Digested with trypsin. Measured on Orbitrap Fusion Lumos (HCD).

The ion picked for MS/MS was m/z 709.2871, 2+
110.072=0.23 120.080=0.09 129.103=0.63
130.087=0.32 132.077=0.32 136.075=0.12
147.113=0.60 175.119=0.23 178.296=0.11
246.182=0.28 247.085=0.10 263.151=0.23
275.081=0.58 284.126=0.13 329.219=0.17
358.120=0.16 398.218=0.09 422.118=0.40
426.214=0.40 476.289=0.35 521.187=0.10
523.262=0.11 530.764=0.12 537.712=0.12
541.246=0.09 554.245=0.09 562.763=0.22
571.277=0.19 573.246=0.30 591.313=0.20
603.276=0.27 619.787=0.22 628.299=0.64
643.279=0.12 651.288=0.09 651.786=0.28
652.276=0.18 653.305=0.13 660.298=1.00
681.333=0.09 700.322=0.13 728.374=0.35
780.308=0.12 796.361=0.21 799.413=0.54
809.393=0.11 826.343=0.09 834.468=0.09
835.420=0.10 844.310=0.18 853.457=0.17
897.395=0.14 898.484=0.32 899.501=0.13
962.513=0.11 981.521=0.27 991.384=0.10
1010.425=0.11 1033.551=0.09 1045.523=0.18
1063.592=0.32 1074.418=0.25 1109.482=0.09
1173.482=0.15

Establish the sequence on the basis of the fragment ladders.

The precursor's neutral mass is 1416.560 Da, given m/z 709.2871 and charge 2+.

The y series is read from the C-terminus and starts from water plus a proton (19.018):
y1 147.113: +128.095 = K
y2 246.182: +99.069 = V
y? 826.343: +580.161 = a gap, left open
y? 897.395: +71.052 = A
Step from the final y ion to the whole peptide (MH+): 520.17 = a gap, left open

Reading the b ions from the N-terminus, with a proton (1.007) as the start:
b2 275.081: +274.074 = a mass that would fit C(+57.02) + N
b3 422.118: +147.037 = M(+15.99)
b4 521.187: +99.069 = V
b? 844.310: +323.123 = a mass that would fit H + W
b? 991.384: +147.074 = F
Last b -> MH+ - H2O (whole peptide): 408.17 = a gap, left open

b 844.310 plus y 826.343 differs from the neutral mass plus two protons by 252.08 = a mass that would fit D + H
b 991.384 plus y 246.182 differs from the neutral mass plus two protons by 181.01 = T(+79.97)

So far the sequence reads {274.074}M[Oxidation]VA{252.08}FT[Phospho]VK, with masses in place of the unread parts.

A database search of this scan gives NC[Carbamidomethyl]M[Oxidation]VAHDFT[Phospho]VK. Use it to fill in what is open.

- NC[Carbamidomethyl]: calculated 274.074, observed 274.074
- HD: calculated 252.086, observed 252.08
Its calculated mass is 1416.557 Da, and the precursor gives 1416.560.

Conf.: 0.99
Marked peaks:
147.113 y1
246.182 y2
826.343 y6
897.395 y7
275.081 b2
422.118 b3
521.187 b4
844.310 b7
991.384 b8
129.103 y1-H2O
130.087 y1-NH3
329.219 y3-H3PO4
476.289 y4-H3PO4
591.313 y5-H3PO4
728.374 y6-H3PO4
799.413 y7-H3PO4
898.484 y8-H3PO4
1045.523 y9-H3PO4
523.262 y9-H3PO4++
603.276 y10-H3PO4++
358.120 b3-CH4SO
780.308 b7-CH4SO
1074.418 b9-H3PO4
537.712 b9-H3PO4++
1173.482 b10-H3PO4
247.085 a2
660.298 p-H3PO4++
110.072 immonium H
120.080 immonium F